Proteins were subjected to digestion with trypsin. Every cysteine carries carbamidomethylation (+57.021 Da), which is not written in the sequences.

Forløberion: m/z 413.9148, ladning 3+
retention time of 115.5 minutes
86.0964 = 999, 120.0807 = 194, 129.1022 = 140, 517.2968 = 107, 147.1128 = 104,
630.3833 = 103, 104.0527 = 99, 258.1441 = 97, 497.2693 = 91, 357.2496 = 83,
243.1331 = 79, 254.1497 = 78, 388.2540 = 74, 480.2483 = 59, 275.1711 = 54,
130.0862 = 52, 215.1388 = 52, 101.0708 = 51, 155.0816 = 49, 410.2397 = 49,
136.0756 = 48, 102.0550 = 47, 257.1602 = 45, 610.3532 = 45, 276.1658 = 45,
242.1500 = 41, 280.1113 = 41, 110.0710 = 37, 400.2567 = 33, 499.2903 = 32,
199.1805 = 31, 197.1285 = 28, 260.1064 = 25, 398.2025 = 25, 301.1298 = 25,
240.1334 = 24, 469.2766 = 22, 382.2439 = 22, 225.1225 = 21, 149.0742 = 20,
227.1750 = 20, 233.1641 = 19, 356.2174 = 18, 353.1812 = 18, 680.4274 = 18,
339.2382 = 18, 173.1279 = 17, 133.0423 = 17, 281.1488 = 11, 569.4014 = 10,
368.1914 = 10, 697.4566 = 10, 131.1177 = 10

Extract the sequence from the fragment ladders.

The precursor at m/z 413.9148 with charge 3+ has a neutral mass of 1238.723 Da.

y ladder, read from the C-terminal end, beginning with water plus a proton (19.018):
y1 147.1128: +128.0950 = K
y2 275.1711: +128.0583 = Q
y3 388.2540: +113.0829 = L/I
y4 517.2968: +129.0428 = E
y5 630.3833: +113.0865 = L/I
Final y -> MH+: 609.35 = an unread stretch

b series, N-terminal end first, starting from the mass of a proton (1.007):
b? 398.2025: +397.1952 = an unread stretch
b? 497.2693: +99.0668 = V
b? 610.3532: +113.0839 = L/I

These steps get as far as {397.1952}VLLELQK, leaving the gaps open. Each L may be isoleucine.

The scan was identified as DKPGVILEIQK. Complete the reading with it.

DKPG accounts for the 397.1952 gap (calc. 397.196).
The peptide's calculated mass is 1238.723 Da.

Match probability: 0.99
Assigned peaks: immonium L/I (86.0964), y1-H2O (129.1022), y4 (517.2968), y1 (147.1128), y5 (630.3833), y2-NH3 (258.1441), b5 (497.2693), int. LE (243.1331), int. PGV (254.1497), y3 (388.2540), b5-NH3 (480.2483), y2 (275.1711), y1-NH3 (130.0862), int. LE-CO (215.1388), immonium Q (101.0708), int. PG (155.0816), immonium E (102.0550), y2-H2O (257.1602), b6 (610.3532), int. IQ (242.1500), y4-H2O (499.2903), int. IL-CO (199.1805), b4 (398.2025), b5-H2O++ (240.1334), a5 (469.2766), int. KPGV (382.2439), int. LE-H2O (225.1225), int. IL (227.1750), int. ILE (356.2174)